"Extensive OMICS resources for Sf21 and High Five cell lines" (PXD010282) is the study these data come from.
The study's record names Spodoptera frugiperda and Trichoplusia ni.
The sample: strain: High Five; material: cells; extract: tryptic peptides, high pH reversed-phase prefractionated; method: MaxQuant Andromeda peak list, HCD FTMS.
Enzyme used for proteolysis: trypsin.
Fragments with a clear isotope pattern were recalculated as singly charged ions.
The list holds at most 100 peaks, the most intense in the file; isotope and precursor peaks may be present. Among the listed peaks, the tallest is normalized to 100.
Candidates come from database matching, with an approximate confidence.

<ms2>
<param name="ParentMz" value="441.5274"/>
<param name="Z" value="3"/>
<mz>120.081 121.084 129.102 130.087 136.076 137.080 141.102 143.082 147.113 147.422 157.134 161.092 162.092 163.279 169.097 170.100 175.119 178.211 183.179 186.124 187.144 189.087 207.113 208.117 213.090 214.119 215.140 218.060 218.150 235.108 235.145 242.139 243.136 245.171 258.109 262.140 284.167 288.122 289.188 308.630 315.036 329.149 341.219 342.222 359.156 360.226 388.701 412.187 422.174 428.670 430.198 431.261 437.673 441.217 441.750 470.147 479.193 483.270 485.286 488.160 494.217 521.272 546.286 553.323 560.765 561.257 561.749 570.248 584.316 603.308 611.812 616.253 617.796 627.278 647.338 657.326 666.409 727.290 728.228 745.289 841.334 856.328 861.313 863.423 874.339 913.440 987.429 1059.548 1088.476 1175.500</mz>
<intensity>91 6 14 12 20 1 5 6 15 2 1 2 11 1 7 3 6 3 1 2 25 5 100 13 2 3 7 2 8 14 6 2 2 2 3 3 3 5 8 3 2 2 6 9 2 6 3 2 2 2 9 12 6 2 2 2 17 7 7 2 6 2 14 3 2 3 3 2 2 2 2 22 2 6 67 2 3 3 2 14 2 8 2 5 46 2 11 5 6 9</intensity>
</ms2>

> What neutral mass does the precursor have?
The value is 1321.560 Da, the product of (m/z − 1.00728) and 3.

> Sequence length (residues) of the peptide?
Peptide length = 11 residues.

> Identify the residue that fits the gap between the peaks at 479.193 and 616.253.
Delta = 137.060; match: histidine (H) (residue mass 137.059).

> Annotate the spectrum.
147.113 = y1, 262.140 = y2, 422.174 = y3, 479.193 = y4, 616.253 = y5, 308.630 = y5(2+), 745.289 = y6, 874.339 = y7, 437.673 = y7(2+), 987.429 = y8, 494.217 = y8(2+), 1088.476 = y9, 1175.500 = y10, 235.108 = b2, 129.102 = y1-H2O, 130.087 = y1-NH3, 727.290 = y6-H2O, 856.328 = y7-H2O, 428.670 = y7-H2O(2+), 207.113 = a2, 161.092 = internal ST-CO, 187.144 = internal TI-CO, 189.087 = internal ST, 215.140 = internal TI, 218.060 = internal GC(cam), 243.136 = internal IE, 470.147 = internal HGC(cam)D, 120.081 = immonium F, 121.084 = immonium F+i, 208.117 = a2+i

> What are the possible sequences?
FSTIEEHGC(cam)DK
Estimated probability: 99%

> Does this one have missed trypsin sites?
No missed cleavages.